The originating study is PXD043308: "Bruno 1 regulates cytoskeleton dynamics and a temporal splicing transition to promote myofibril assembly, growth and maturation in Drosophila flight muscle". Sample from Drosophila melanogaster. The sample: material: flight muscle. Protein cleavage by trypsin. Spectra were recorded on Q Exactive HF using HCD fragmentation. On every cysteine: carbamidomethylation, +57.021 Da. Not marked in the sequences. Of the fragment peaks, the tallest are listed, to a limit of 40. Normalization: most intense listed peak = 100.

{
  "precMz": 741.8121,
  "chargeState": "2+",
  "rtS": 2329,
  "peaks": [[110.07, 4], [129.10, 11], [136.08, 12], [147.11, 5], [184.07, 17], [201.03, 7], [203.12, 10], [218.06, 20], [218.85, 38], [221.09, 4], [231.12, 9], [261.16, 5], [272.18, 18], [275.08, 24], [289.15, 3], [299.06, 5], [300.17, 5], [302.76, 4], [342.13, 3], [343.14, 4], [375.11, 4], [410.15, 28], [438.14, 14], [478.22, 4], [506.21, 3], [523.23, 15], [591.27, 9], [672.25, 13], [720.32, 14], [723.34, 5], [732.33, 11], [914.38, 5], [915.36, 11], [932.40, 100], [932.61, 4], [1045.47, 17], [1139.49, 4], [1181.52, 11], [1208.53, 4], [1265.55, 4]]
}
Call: GCGYIPDENTDNK, 0.99
Monoisotopic mass: 1481.6093 Da | Share of listed intensity explained: 62% | Cleavages seen: 8 of 12 | Protein match: GEO05126p1 (Dmel\CG6329, Q7K188) | Residues: 85-97 | Observed mass: 1481.610 Da | Residues the ladder does not order: G1-C2, P6-D7, N9-D11
Fragment annotation:
y_1-H2O	129.10
imm. Y	136.08
y_1	147.11
b_2	218.06
GY internal	221.09
y_2	261.16
b_3	275.08
a_4	410.15
b_4	438.14
y_5	591.27
PDENTD internal	672.25
y_6	720.32
y_8-H2O	914.38
y_8-NH3	915.36
y_8	932.40
y_9	1045.47
y_10	1208.53
y_11	1265.55